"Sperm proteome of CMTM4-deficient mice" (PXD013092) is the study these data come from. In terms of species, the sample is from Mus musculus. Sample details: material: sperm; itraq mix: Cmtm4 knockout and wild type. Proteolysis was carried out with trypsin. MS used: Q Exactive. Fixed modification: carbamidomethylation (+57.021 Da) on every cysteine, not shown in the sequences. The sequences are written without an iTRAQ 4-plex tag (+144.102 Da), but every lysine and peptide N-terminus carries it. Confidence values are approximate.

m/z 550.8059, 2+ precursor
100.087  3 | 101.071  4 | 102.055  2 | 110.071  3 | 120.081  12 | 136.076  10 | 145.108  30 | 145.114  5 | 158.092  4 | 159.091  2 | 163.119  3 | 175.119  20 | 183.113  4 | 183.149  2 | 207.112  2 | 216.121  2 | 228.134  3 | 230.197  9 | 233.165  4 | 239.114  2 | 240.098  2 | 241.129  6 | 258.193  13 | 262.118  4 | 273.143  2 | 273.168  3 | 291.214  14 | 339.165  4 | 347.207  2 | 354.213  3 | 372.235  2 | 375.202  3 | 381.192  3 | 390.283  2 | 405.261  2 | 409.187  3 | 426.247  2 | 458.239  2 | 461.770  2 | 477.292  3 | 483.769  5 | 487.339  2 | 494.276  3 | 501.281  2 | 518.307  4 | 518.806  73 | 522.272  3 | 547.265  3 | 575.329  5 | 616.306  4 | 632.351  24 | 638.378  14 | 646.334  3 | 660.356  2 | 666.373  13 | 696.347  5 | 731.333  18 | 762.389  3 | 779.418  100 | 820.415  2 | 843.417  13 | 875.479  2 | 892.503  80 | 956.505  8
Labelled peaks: 175.119 y(1) | 696.347 y(6) | 843.417 y(7) | 258.193 b(1) | 405.261 b(2) | 666.373 b(5) | 158.092 y(1)-17 | 518.307 y(4)-64 | 575.329 y(5)-64 | 632.351 y(6)-64 | 779.418 y(7)-64 | 230.197 a(1) | 638.378 a(5) | 518.806 parent-64^2 | 120.081 imm(F) | 145.108 whole tag
Shortlist:
1. IFGGFLM(+15.99)R [strong]
Mods: oxidation on M7 | Calculated mass: 1099.5970 Da | Mass error: +0.2 ppm | Intensity explained: 57% | Bond coverage: 4 of 7 | Residues whose order the peaks leave open: G3-F5, L6-M7